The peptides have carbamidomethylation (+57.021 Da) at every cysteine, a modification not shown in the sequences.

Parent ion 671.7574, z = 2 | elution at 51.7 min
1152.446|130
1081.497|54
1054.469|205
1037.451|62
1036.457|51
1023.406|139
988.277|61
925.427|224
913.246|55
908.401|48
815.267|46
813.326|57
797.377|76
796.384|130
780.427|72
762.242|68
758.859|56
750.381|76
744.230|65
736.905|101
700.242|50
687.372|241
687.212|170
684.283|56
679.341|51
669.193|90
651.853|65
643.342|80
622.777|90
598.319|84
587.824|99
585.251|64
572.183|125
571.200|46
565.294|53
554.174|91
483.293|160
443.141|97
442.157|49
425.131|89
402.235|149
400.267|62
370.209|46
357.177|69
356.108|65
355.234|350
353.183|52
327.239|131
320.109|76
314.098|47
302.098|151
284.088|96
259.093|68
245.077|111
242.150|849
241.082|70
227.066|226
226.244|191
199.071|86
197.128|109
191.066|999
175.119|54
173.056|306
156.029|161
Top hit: GALLQDS[Phospho]EEEDG
Certainty: near certain, 99%
Chemical formula: C50H80N13O28P; Theoretical neutral mass: 1341.4973 Da; Matched intensity: 57%; Bonds covered: 6 of 11; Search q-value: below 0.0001; Measured neutral mass: 1341.500 Da
Assignments: 173.056 [y2-H2O]; 191.066 [y2]; 227.066 [internal ED-H2O]; 241.082 [internal EE-H2O]; 242.150 [b3]; 245.077 [internal ED]; 259.093 [internal EE]; 302.098 [y3-H2O]; 320.109 [y3]; 327.239 [a4]; 355.234 [b4]; 357.177 [internal LQD]; 483.293 [b5]; 598.319 [b6]; 762.242 [y7-H3PO4]; 796.384 [b8-H3PO4]; 925.427 [b9-H3PO4]; 988.277 [y8]; 1023.406 [b9]; 1054.469 [b10-H3PO4]; 1152.446 [b10]

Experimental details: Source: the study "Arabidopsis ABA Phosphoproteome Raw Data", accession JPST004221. The sample was obtained from Arabidopsis thaliana. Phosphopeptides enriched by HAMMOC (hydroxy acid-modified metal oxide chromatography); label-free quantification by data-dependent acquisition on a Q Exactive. Sample details: strain: Col-0; genotype: wild type; material: root; treatment: abscisic acid (ABA); dose: 50 µM; time: 0 min; extract: phosphopeptide enrichment (HAMMOC). Cleaved with trypsin. Fragmentation: HCD; instrument: Q Exactive.